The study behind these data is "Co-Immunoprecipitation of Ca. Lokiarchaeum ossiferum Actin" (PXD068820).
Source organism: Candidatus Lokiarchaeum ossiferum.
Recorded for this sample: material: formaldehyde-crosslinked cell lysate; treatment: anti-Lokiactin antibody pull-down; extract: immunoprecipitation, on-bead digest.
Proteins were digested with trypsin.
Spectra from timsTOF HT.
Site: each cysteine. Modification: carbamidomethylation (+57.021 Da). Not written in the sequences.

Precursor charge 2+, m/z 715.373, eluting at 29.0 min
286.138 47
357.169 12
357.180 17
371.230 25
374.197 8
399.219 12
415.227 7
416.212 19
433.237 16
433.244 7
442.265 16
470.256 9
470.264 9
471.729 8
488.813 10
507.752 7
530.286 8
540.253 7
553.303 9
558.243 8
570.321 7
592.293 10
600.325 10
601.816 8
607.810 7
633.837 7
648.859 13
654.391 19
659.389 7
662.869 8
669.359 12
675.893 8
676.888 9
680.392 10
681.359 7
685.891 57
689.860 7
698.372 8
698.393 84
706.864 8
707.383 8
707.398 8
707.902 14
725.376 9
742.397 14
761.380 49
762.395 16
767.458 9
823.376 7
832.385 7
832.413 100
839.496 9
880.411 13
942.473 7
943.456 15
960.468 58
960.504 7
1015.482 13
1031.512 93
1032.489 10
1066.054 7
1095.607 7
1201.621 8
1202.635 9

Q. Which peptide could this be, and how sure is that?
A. LDGLAQADNVQTGK, probability 99%

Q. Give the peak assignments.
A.
  286.138 b3
  371.230 a4
  399.219 b4
  415.227 y4-H2O
  416.212 y4-NH3
  433.237 y4
  442.265 a5
  470.264 b5
  471.729 y9-H2O^2
  507.752 y10-NH3^2
  669.359 b7
  706.864 parent-NH3^2
  761.380 y7
  832.413 y8
  880.411 b9-H2O
  942.473 y9-H2O
  943.456 y9-NH3
  960.468 y9
  1031.512 y10
  1201.621 y12

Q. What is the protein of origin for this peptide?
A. Glutamine synthetase (NEF87_001499, A0ABY6HRL2), residues 188 to 201.

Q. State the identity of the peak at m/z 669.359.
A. For m/z 669.359, the assignment is b7: the first 7 residues (LDGLAQA), charge 1+.

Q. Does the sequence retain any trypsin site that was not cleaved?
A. Zero.